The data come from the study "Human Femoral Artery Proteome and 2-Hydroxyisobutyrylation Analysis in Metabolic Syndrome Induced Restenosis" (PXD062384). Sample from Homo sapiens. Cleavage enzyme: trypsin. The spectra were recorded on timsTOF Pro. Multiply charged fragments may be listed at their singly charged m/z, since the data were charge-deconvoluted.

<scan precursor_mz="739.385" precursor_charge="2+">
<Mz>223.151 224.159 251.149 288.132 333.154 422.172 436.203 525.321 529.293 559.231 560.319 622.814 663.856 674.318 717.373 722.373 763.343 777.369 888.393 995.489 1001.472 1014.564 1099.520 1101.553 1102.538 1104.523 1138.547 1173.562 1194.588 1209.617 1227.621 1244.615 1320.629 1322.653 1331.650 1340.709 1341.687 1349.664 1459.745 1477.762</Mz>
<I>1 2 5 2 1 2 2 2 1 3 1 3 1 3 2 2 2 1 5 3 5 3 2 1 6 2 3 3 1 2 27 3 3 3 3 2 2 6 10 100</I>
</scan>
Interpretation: HISTLNIQLSDSK and a sodium ion in place of a proton (+21.982 Da), position not fixed by the fragments
Reliability: tentative
Peak identities: [(223.151, "a(2)"), (251.149, "b(2)"), (622.814, "b(11) 2+"), (1209.617, "y(11)-H2O"), (1227.621, "y(11)"), (1244.615, "b(11)"), (1331.650, "b(12)"), (1340.709, "y(12)"), (1477.762, "prec")]